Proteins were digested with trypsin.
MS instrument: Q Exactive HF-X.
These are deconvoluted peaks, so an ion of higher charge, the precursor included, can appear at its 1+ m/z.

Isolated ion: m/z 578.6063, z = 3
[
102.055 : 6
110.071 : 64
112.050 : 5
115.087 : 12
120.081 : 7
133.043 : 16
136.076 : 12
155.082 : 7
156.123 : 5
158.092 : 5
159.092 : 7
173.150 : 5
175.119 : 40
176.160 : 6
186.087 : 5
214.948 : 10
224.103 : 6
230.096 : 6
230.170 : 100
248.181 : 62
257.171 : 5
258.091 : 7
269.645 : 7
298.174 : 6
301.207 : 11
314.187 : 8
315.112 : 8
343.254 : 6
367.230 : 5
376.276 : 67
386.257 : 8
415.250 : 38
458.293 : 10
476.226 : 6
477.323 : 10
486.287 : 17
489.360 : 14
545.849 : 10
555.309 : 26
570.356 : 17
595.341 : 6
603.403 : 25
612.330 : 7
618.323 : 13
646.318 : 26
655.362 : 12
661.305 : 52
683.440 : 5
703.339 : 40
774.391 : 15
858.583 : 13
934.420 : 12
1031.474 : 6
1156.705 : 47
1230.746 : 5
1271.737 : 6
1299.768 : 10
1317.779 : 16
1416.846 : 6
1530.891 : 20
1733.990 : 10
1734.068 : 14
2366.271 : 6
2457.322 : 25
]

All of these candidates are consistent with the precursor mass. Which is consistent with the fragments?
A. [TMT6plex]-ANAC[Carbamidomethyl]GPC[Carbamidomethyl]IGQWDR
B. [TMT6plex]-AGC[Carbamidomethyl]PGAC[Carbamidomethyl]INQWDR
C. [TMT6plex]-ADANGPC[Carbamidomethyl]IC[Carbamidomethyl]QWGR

A, sequence [TMT6plex]-ANAC[Carbamidomethyl]GPC[Carbamidomethyl]IGQWDR.

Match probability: 99%
Ions assigned: 133.043: immonium C(cam), 158.092: y1-NH3, 159.092: immonium W, 175.119: y1, 230.170: whole tag, 301.207: b1, 315.112: int(C[Carbamidomethyl]GP), 415.250: b2, 458.293: a3, 476.226: y3, 486.287: b3, 618.323: a4, 646.318: b4, 661.305: y5, 703.339: b5, 774.391: y6, 934.420: y7, 1031.474: y8